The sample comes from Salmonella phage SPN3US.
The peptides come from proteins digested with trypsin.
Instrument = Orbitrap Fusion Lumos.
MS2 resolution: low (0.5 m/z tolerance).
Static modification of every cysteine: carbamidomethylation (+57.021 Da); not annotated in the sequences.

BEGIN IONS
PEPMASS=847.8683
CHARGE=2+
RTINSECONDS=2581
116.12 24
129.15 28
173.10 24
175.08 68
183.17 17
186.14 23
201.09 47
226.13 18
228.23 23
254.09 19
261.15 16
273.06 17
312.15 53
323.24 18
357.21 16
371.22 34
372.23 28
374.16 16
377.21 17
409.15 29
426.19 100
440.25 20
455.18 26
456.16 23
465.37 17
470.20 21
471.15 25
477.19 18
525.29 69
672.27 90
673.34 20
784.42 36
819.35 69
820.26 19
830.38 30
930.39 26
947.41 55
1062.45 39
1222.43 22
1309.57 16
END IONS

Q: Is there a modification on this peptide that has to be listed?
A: No, none.

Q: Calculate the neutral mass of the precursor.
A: From (m/z − 1.00728) × 2 we get 1693.722 Da.

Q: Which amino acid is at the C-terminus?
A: Arginine [R].

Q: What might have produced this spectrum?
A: EAANSCDQFFVNHR
ID confidence: secure, 99%
Also possible: nothing close

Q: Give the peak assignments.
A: 426.19 y3, 672.27 y5, 819.35 y6, 525.29 y4, 175.08 y1, 947.41 y7, 312.15 y2, 201.09 b2, 1062.45 y8, 409.15 y3-NH3, 455.18 b5-H2O, 930.39 y7-NH3, 173.10 a2, 1222.43 y9, 673.34 y5 13C, 254.09 b3-H2O, 820.26 y6 13C, 183.17 b2-H2O, 1309.57 y10

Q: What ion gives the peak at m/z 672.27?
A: For m/z 672.27, the assignment is y5: the last 5 residues (FVNHR), charge 1+.